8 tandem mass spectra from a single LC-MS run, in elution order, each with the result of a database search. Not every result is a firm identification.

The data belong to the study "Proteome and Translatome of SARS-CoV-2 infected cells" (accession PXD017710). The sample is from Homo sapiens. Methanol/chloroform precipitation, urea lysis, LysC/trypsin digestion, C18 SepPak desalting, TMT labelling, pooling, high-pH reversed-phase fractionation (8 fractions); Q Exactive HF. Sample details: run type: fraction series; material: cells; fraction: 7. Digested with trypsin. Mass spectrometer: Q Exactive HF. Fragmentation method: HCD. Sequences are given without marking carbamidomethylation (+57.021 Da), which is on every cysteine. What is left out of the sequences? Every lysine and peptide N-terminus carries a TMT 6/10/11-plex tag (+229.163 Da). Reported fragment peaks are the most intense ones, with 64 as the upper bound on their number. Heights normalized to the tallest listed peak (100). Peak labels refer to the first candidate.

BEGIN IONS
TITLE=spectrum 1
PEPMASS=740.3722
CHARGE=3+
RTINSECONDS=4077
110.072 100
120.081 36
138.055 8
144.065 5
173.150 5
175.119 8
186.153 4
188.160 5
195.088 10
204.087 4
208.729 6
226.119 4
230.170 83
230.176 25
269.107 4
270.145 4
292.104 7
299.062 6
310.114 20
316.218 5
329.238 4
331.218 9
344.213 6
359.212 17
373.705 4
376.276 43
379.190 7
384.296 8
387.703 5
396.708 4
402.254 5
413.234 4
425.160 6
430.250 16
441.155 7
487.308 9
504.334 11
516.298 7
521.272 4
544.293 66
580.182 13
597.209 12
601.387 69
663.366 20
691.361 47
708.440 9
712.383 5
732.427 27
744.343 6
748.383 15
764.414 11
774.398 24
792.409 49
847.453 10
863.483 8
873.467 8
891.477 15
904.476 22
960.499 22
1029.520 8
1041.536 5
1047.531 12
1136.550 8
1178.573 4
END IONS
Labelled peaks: immonium H 110.072, immonium F 120.081, int HG 195.088, int PQ 226.119, cleaved tag 230.170, int MH 269.107, int TVS[Dehydrated] 270.145, int HGD 310.114, a(1) 331.218, b(1) 359.212, y(1) 376.276, a(2) 402.254, int S[Dehydrated]SMH 425.160, b(2) 430.250, int MHGD 441.155, y(2)-NH3 487.308, y(2) 504.334, a(3) 516.298, y(7)^2+ 521.272, b(3) 544.293, y(3) 601.387, a(4) 663.366, b(4) 691.361, y(4) 732.427, b(12)^2+ 744.343, a(5) 764.414, b(5)-H2O 774.398, b(5) 792.409, y(5) 847.453, a(6) 863.483, b(6)-H2O 873.467, b(6) 891.477, y(6) 904.476, b(7) 960.499, b(8)-H2O 1029.520, y(7) 1041.536, b(8) 1047.531, b(9) 1178.573
Putative peptide: EANFTVS[Dehydrated]SMHGDMPQK
Estimated probability: 50%
Alternative assignments: EANFTVSS[Dehydrated]MHGDMPQK [35%]
The doubt is over which residue is modified.

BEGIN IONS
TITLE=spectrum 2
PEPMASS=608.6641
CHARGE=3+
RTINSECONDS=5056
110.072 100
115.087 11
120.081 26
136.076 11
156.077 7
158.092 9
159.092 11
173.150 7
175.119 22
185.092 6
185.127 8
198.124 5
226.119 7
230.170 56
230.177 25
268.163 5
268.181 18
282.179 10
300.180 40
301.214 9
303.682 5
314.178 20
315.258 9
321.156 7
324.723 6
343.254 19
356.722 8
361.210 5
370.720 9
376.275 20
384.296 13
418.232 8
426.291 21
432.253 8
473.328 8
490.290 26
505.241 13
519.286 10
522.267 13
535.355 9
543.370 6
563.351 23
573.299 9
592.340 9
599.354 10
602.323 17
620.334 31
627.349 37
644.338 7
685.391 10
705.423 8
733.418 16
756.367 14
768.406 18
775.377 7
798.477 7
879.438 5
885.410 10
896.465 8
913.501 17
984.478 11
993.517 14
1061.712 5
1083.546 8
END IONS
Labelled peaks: immonium H 110.072, immonium F 120.081, immonium Y 136.076, y(1)-NH3 158.092, y(1) 175.119, int PS 185.092, cleaved tag 230.170, b(3)^2+ 314.178, a(1) 315.258, y(2)-NH3 321.156, b(1) 343.254, b(4)^2+ 370.720, b(2)-CH4SO 426.291, b(2) 490.290, y(4)-NH3 505.241, y(4) 522.267, b(3)-CH4SO 563.351, a(3) 599.354, p-H2O^3+ 602.323, b(3) 627.349, y(6) 756.367, y(7) 885.410, y(8) 984.478, y(9) 1083.546
Putative peptide: LM[Oxidation]HLVVESFPSYR picked at isotope +1
Estimated probability: 99%

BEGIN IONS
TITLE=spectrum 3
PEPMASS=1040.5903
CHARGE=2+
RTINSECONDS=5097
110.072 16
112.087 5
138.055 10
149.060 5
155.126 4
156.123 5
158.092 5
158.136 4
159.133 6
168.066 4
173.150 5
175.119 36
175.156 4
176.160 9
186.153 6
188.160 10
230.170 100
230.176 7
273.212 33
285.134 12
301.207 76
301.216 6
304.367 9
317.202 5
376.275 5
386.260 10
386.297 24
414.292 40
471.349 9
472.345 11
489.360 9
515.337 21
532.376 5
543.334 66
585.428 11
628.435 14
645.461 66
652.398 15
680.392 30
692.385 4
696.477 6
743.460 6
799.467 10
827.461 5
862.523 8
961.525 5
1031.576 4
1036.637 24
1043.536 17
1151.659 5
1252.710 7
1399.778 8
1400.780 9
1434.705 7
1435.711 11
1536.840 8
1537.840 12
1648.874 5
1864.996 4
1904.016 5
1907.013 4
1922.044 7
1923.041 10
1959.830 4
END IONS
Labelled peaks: immonium H 110.072, immonium R-NH3 112.087, y(1)-NH3 158.092, y(1) 175.119, cleaved tag 230.170, a(1) 273.212, int HF 285.134, b(1) 301.207, a(2) 386.297, b(2) 414.292, int IK 471.349, a(3) 515.337, y(2) 532.376, b(3) 543.334, y(3)-NH3 628.435, y(3) 645.461, a(4) 652.398, b(4) 680.392, y(4)-NH3 743.460, a(5) 799.467, b(5) 827.461, p-NH3^2+ 1031.576, y(6) 1036.637, b(7) 1043.536, y(7) 1151.659, y(8) 1252.710, y(9) 1399.778, y(9) isotope 1400.780, b(10) 1434.705, b(10) isotope 1435.711, y(10) 1536.840, y(10) isotope 1537.840
Putative peptide: ALEHFTDLYDIKR picked at isotope +1
Estimated probability: 99%

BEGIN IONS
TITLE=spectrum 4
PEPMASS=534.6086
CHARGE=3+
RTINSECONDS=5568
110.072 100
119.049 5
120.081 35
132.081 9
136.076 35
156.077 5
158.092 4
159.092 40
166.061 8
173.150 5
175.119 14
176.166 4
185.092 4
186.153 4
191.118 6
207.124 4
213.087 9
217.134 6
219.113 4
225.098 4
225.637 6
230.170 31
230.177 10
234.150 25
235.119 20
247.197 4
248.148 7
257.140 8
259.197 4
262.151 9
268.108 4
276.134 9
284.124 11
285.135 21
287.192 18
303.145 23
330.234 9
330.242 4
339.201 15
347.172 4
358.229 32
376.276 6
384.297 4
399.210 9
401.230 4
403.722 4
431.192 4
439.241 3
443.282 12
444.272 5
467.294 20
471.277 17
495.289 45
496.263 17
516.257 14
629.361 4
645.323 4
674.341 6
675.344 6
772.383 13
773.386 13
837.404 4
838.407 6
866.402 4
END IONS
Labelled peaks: immonium H 110.072, immonium F 120.081, cleaved tag 230.170, b(2)^2+ 248.148, int T[Dehydrated]EA 284.124, y(2)-H2O 285.135, y(2) 303.145, a(1) 330.234, b(4)^2+ 339.201, int AFQ 347.172, b(1) 358.229, b(5)^2+ 403.722, int T[Dehydrated]EAF 431.192, b(6)^2+ 439.241, a(2) 467.294, b(2) 495.289
Putative peptide: QHVT[Dehydrated]EAFQFHF
Estimated probability: 85%

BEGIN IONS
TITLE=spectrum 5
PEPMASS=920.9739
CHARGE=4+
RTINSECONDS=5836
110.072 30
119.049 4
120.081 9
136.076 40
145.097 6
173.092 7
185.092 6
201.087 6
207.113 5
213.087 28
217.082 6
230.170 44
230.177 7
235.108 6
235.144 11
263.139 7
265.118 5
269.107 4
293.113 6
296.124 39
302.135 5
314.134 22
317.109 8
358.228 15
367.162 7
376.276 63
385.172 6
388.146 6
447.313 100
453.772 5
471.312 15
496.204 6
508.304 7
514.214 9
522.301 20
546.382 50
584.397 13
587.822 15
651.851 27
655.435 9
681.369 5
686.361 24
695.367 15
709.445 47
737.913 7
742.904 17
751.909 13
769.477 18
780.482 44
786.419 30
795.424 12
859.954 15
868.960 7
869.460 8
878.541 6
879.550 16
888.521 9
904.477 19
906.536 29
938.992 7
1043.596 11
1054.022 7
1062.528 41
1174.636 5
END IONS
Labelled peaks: immonium H 110.072, immonium F 120.081, immonium Y 136.076, int TA-CO 145.097, int TA 173.092, int DP-CO 185.092, int AE 201.087, int SF-CO 207.113, int DP 213.087, int DT 217.082, cleaved tag 230.170, int SF 235.108, int YV-CO 235.144, int YV 263.139, int EY-CO 265.118, int HM 269.107, int EY 293.113, int PDT-H2O 296.124, int TAE 302.135, int PDT 314.134, int SGGD 317.109, b(1) 358.228, y(1) 376.276, int PDTA 385.172, y(2) 447.313, b(6)^2+ 453.772, b(2) 471.312, int PDTAE 514.214, b(7)^2+ 522.301, y(3) 546.382, b(3) 584.397, b(8)^2+ 587.822, b(9)^2+ 651.851, b(4) 655.435, b(10)-H2O^2+ 686.361, b(10)^2+ 695.367, y(4) 709.445, b(11)-H2O^2+ 742.904, b(11)^2+ 751.909, b(5) 769.477, y(5) 780.482, b(12)-H2O^2+ 786.419, b(12)^2+ 795.424, b(13)-H2O^2+ 859.954, b(13)^2+ 868.960, b(13)^2+ isotope 869.460, a(6) 878.541, y(6) 879.550, b(6)-H2O 888.521, b(14)^2+ 904.477, b(6) 906.536, b(15)-H2O^2+ 938.992, b(7) 1043.596, b(18)-NH3^2+ 1054.022, b(18)^2+ 1062.528, b(8) 1174.636
Putative peptide: QIIANHHMQSISFASGGDPDTAEYVAYVAK picked at isotope +2
Estimated probability: 99%

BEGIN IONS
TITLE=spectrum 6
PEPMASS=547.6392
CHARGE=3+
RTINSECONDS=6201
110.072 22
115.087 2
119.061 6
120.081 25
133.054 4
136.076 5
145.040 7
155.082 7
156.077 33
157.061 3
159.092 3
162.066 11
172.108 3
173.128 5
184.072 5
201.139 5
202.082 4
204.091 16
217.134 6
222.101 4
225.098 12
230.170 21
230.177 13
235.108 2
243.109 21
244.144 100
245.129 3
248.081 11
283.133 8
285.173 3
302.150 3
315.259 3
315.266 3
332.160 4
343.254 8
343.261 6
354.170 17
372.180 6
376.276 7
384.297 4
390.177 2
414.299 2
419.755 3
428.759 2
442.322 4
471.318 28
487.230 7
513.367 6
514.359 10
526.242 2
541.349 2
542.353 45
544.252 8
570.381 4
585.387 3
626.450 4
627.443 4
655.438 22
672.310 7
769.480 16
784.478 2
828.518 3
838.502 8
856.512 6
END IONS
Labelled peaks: immonium H 110.072, immonium F 120.081, int GP 155.082, y(1) 156.077, int NS-H2O 184.072, int NS 202.082, int PF-CO 217.134, y(2)-H2O 225.098, cleaved tag 230.170, int FS 235.108, y(2) 243.109, int PF 245.129, int GPF 302.150, a(1) 315.259, int PFS 332.160, b(1) 343.254, y(3) 390.177, b(2) 471.318, y(4) 487.230, a(3) 514.359, y(5)-H2O 526.242, b(3) 542.353, y(5) 544.252, a(4) 627.443, b(4) 655.438, y(7) 672.310, b(5) 769.480, a(6) 828.518, b(6)-H2O 838.502, b(6) 856.512
Putative peptide: IQALNSLGAGPFSH
Estimated probability: 99%

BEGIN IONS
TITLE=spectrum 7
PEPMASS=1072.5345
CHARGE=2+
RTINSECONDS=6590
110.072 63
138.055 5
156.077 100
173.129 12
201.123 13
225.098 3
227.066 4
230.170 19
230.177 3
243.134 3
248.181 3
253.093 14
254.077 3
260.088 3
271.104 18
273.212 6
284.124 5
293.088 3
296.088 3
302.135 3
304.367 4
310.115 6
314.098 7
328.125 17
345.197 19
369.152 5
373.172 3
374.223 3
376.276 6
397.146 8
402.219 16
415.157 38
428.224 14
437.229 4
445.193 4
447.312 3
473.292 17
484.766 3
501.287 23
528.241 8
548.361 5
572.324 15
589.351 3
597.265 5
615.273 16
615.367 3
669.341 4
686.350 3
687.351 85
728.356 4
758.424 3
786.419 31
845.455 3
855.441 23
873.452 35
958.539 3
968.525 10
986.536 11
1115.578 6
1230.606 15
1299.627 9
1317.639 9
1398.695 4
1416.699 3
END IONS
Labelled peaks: immonium H 110.072, y(1) 156.077, int SI-CO 173.129, int SI 201.123, cleaved tag 230.170, int IE 243.134, y(2)-H2O 253.093, int SGD 260.088, y(2) 271.104, int DVS-H2O 284.124, int DVS 302.135, y(3)-H2O 310.115, y(3) 328.125, b(1) 345.197, int ADVS 373.172, a(2) 374.223, y(4)-H2O 397.146, b(2) 402.219, y(4) 415.157, int SIED 445.193, a(3) 473.292, b(3) 501.287, y(5) 528.241, b(4) 572.324, y(6)-H2O 597.265, y(6) 615.273, b(5)-H2O 669.341, b(5) 687.351, y(7) 728.356, a(6) 758.424, b(6) 786.419, a(7) 845.455, b(7)-H2O 855.441, b(7) 873.452, a(8) 958.539, b(8)-H2O 968.525, b(8) 986.536, b(9) 1115.578, b(10) 1230.606, b(11)-H2O 1299.627, b(11) 1317.639, b(12)-H2O 1398.695, b(12) 1416.699
Putative peptide: DGVADVSIEDSVISLSGDH
Estimated probability: 99%

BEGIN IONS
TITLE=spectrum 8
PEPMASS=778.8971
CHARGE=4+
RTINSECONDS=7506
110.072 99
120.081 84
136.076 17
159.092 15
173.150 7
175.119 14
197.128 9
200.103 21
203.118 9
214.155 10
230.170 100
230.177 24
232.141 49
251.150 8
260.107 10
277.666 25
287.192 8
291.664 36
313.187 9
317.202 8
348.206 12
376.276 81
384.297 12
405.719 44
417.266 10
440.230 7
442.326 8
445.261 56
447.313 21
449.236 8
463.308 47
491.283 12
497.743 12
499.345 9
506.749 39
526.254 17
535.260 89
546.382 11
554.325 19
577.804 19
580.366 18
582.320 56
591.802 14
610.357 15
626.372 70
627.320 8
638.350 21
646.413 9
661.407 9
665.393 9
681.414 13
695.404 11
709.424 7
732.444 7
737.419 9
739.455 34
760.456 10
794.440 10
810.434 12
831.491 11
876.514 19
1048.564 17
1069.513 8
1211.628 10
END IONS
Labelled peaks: immonium H 110.072, immonium F 120.081, immonium Y 136.076, int AQ 200.103, cleaved tag 230.170, int HL 251.150, int MQ 260.107, b(3)^2+ 291.664, int LAQ 313.187, b(1) 317.202, b(4)^2+ 348.206, y(1) 376.276, b(5)^2+ 405.719, a(2) 417.266, b(6)-H2O^2+ 440.230, b(2) 445.261, b(6)^2+ 449.236, y(2) 463.308, b(7)-H2O^2+ 497.743, b(7)^2+ 506.749, b(8)-H2O^2+ 526.254, b(8)^2+ 535.260, a(3) 554.325, b(3) 582.320, b(9)^2+ 591.802, y(3) 626.372, b(10)^2+ 627.320, b(4) 695.404, y(4) 739.455, b(5) 810.434, y(5) 876.514, y(7) 1048.564, b(8) 1069.513, y(8) 1211.628
Putative peptide: SQHLDSDGLAQIFMQYGDHLYSK picked at isotope +1
Estimated probability: 99%